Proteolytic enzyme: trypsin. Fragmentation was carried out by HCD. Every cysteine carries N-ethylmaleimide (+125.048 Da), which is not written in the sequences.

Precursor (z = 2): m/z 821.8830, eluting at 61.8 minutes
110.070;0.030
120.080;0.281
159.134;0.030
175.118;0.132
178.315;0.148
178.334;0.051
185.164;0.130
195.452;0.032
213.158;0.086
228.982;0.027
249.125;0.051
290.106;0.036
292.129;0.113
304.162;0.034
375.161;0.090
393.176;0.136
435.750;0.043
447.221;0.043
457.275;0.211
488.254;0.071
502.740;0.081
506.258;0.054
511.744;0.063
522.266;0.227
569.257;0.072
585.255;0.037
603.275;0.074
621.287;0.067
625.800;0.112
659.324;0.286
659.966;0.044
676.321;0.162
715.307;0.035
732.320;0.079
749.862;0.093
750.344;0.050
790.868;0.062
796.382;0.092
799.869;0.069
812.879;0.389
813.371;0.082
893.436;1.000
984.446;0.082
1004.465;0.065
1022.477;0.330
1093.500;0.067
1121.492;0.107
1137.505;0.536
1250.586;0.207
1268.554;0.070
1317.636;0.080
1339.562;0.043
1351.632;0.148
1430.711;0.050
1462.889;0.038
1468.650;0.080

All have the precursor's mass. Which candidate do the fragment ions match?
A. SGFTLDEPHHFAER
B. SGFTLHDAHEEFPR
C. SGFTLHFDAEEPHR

Answer: A
Ion matches (b and y): 24 for A, 12 for B and 12 for C.

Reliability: 99%
Ion assignments:
| m/z | ion |
|---|---|
| 175.118 | y1 |
| 304.162 | y2 |
| 522.266 | y4 |
| 659.324 | y5 |
| 796.382 | y6 |
| 893.436 | y7 |
| 447.221 | y7 2+ |
| 1022.477 | y8 |
| 511.744 | y8 2+ |
| 1137.505 | y9 |
| 569.257 | y9 2+ |
| 1250.586 | y10 |
| 625.800 | y10 2+ |
| 1351.632 | y11 |
| 676.321 | y11 2+ |
| 749.862 | y12 2+ |
| 292.129 | b3 |
| 393.176 | b4 |
| 506.258 | b5 |
| 621.287 | b6 |
| 984.446 | b9 |
| 1121.492 | b10 |
| 1268.554 | b11 |
| 1468.650 | b13 |
| 1004.465 | y8-H2O |
| 502.740 | y8-H2O 2+ |
| 375.161 | b4-H2O |
| 488.254 | b5-H2O |
| 603.275 | b6-H2O |
| 732.320 | b7-H2O |
| 1093.500 | a10 |
| 812.879 | precursor-H2O 2+ |
| 813.371 | precursor-NH3 2+ |
| 249.125 | int(FT) |
| 110.070 | immonium H |
| 120.080 | immonium F |